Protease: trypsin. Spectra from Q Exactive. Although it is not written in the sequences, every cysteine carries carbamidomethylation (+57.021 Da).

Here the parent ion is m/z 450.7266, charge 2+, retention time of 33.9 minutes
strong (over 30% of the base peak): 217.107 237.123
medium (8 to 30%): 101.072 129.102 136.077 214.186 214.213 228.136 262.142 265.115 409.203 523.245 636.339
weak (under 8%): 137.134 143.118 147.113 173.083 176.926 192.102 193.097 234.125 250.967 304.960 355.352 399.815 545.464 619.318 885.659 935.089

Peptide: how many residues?
The peptide has 7 residues.

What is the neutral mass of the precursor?
899.439 Da, from (m/z − 1.00728) × 2.

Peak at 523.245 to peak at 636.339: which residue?
The distance between the peaks is 113.094, which fits the residue mass of leucine or isoleucine (L/I), 113.084.

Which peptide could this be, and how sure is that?
1. TYLNFDK: near certain

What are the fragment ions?
129.102 (y1-H2O) | 136.077 (immonium Y) | 147.113 (y1) | 228.136 (int(LN)) | 237.123 (a2) | 262.142 (y2) | 265.115 (b2) | 409.203 (y3) | 523.245 (y4) | 619.318 (y5-NH3) | 636.339 (y5)

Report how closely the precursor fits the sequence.
The m/z calculates to 450.7267, so the error is -0.3 ppm.